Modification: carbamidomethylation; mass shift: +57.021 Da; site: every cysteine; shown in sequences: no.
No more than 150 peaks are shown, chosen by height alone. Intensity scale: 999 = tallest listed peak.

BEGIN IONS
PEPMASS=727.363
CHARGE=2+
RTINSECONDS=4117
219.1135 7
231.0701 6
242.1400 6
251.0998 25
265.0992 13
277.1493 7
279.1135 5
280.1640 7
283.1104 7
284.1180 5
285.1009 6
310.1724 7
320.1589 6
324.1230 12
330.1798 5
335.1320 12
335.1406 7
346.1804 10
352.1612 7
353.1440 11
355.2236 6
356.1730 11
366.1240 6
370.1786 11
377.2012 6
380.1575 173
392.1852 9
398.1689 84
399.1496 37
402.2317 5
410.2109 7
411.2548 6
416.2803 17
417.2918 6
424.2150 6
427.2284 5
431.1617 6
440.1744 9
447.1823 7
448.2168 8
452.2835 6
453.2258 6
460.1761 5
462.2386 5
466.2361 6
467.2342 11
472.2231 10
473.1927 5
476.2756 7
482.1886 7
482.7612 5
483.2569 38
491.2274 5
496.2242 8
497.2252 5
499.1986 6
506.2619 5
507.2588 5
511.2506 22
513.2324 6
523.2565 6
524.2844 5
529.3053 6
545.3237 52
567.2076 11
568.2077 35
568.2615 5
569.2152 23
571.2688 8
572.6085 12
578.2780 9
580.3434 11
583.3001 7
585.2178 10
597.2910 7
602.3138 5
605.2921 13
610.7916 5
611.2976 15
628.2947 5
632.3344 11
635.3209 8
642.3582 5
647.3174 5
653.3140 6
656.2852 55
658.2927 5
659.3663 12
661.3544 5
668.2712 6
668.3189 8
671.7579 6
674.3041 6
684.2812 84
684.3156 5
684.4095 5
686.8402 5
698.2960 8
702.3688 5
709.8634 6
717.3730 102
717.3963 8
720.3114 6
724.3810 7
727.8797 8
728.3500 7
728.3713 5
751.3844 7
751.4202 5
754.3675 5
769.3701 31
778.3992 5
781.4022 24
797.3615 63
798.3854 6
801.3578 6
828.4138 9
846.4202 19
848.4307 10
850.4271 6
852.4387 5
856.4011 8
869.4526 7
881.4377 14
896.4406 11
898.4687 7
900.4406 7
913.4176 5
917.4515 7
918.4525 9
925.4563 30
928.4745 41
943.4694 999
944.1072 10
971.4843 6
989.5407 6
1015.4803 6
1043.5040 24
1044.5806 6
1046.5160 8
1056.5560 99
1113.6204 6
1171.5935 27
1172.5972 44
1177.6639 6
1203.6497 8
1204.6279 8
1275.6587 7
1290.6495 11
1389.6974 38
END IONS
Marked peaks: 416.2803 = y4, 545.3237 = y5 +E, 717.3730 = y7 +GD, 846.4202 = y8 +E, 943.4694 = y9 +P, 1056.5560 = y10 +L, 602.3138 = y11²⁺ +F, 1290.6495 = y12 +S, 251.0998 = b2 +YS, 398.1689 = b3 +F, 511.2506 = b4 +L, 828.4138 = y8-H2O, 925.4563 = y9-H2O, 380.1575 = b3-H2O, 370.1786 = a3, 483.2569 = a4, 399.1496 = internal PEGD
Candidate: YSFLPEGDEGVLK (prob. 0.99)
PTMs: none; Chemical formula: C67H100N14O22; Calculated mass: 1452.7137 Da; Matched intensity: 56%; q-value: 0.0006; Order not fixed by the main ion series: G7-D8, G10-K13

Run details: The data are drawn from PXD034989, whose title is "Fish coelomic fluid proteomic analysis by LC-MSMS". The protein sample was treated with trypsin for digestion. The spectra were recorded on timsTOF Pro.